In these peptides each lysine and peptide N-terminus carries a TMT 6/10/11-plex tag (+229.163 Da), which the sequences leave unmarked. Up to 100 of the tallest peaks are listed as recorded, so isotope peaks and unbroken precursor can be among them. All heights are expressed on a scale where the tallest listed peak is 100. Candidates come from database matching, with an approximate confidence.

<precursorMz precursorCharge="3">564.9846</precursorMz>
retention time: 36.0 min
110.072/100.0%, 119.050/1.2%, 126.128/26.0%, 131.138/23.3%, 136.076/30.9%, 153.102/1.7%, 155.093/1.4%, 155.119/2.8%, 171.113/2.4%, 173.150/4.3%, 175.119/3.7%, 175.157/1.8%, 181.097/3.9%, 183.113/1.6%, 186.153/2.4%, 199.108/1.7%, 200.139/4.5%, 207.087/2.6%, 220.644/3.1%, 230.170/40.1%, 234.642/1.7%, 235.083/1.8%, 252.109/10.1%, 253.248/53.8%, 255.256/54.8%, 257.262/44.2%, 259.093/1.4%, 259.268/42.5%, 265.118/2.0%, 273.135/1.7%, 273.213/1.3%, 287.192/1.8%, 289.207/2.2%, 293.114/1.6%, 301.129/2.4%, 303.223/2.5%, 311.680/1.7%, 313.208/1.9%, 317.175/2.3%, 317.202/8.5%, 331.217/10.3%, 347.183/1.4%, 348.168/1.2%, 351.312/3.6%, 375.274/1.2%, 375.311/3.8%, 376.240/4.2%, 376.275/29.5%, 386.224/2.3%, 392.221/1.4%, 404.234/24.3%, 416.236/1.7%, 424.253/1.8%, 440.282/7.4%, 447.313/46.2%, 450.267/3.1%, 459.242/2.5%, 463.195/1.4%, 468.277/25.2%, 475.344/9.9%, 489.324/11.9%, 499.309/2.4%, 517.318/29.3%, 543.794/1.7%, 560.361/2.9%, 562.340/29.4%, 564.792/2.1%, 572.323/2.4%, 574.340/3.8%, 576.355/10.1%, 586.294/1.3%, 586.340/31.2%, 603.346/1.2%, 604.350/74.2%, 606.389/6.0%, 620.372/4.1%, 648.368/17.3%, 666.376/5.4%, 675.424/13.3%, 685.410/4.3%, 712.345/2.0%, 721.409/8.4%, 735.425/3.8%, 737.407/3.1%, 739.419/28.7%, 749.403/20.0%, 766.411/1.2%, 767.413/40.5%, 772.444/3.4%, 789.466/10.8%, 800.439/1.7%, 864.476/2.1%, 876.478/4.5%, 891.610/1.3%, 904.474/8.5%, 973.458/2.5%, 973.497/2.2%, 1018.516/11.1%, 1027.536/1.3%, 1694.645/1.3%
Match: SSISYHNIN(+0.98)AK
Confidence: 0.99
Other possibilities: n/a
Molecular formula: C69[13C]8H123N17[15N]2O23
Theoretical neutral mass: 1691.9248 Da
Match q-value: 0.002
Protein: p54 protein (p54, O49927)
Location: 377-387
Stretches of unproven order: none
Explained peaks: 376.28 -> y1; 447.31 -> y2; 562.34 -> y3; 675.42 -> y4; 789.47 -> y5; 317.20 -> b1; 404.23 -> b2; 517.32 -> b3; 604.35 -> b4; 767.41 -> b5; 904.47 -> b6; 1018.52 -> b7; 772.44 -> y5-NH3; 386.22 -> b2-H2O; 499.31 -> b3-H2O; 586.34 -> b4-H2O; 749.40 -> b5-H2O; 289.21 -> a1; 376.24 -> a2; 489.32 -> a3; 576.36 -> a4; 739.42 -> a5; 876.48 -> a6; 252.11 -> int HN; 273.14 -> int YH-CO; 301.13 -> int YH; 110.07 -> immonium H; 136.08 -> immonium Y; 230.17 -> cleaved tag; 126.13 -> reporter ion; 131.14 -> reporter ion

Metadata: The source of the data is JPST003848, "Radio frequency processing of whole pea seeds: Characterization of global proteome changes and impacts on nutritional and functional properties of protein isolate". The sample comes from Lathyrus oleraceus subsp. oleraceus. Experimental condition: material: seed protein isolate. Protease for the digest: trypsin. The data come from Q Exactive.